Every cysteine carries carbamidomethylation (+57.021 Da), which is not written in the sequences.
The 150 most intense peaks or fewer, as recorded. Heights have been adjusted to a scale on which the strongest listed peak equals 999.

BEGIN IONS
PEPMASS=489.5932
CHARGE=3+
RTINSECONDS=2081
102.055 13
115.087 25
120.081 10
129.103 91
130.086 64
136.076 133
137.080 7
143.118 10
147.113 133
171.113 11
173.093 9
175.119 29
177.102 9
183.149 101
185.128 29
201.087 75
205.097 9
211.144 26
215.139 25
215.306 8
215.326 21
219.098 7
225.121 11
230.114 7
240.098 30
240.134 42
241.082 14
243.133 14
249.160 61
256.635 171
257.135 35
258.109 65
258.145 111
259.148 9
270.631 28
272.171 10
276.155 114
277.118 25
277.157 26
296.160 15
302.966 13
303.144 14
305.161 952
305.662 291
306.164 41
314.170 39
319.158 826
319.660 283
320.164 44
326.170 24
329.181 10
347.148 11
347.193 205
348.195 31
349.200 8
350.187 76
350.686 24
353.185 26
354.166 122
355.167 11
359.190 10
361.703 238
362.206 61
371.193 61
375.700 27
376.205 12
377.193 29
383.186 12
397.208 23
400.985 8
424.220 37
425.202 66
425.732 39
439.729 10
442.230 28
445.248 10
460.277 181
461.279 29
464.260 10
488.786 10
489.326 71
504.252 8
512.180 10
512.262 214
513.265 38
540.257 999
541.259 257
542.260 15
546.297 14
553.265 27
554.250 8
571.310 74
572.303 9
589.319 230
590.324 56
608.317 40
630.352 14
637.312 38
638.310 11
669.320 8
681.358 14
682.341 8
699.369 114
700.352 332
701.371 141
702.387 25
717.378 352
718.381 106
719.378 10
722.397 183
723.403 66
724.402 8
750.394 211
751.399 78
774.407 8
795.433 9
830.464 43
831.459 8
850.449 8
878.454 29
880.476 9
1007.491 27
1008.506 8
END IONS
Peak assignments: 540.257 b(4), 319.158 b(5)++, 717.378 y(6), 700.352 y(6)-NH3, 319.660 b(5)++ isotope, 541.259 b(4) isotope, 589.319 y(5), 512.262 a(4), 750.394 b(6), 347.193 y(3), 722.397 a(6), 460.277 y(4), 136.076 immonium Y, 147.113 y(1), 276.155 y(2), 699.369 y(6)-H2O, 258.145 y(2)-H2O, 718.381 y(6) isotope, 183.149 int PI-CO, 129.103 y(1)-H2O, 751.399 b(6) isotope, 350.187 y(6)-H2O++, 201.087 int AE, 571.310 y(5)-H2O, 723.403 a(6) isotope, 258.109 int QE, 130.086 y(1)-NH3, 371.193 int IQE, 590.324 y(5) isotope, 320.164 b(5)++ 2nd isotope, 830.464 y(7), 314.170 int ELA, 513.265 a(4) isotope, 637.312 b(5), 348.195 y(3) isotope, 240.098 int QE-H2O, 185.128 int LA, 377.193 b(3), 461.279 y(4) isotope, 878.454 b(7), 270.631 b(4)++, 442.230 int QELA, 1007.491 b(8), 375.700 b(6)++, 211.144 int PI, 277.157 y(2) isotope, 353.185 int IQE-H2O, 215.139 int EL-CO, 350.686 y(6)-H2O++ isotope, 296.160 int ELA-H2O, 542.260 b(4) 2nd isotope, 303.144 b(2)-NH3, 243.133 int EL, 102.055 immonium E, 638.310 b(5) isotope, 329.181 y(3)-H2O, 359.190 y(6)++, 439.729 b(7)++, 719.378 y(6) 2nd isotope, 464.260 y(8)++, 173.093 int AE-CO, 259.148 y(2)-H2O isotope, 504.252 b(8)++, 724.402 a(6) 2nd isotope, 349.200 y(3) 2nd isotope, 137.080 immonium Y isotope, 230.114 int QE-CO
Best candidate: YRGYPIQELAEK [near certain, 99%]
Chemical formula: C67H103N17O20
Monoisotopic mass: 1465.7565 Da
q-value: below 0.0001
Protein: Citrate synthase (gltA, Q0RUE9)
Species: Frankia alni

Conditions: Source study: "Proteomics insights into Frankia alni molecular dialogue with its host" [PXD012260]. The sample was taken from Frankia alni ACN14a. Sample details: strain: ACN14a. Digestion of the proteins employed trypsin. Instrument: Q Exactive.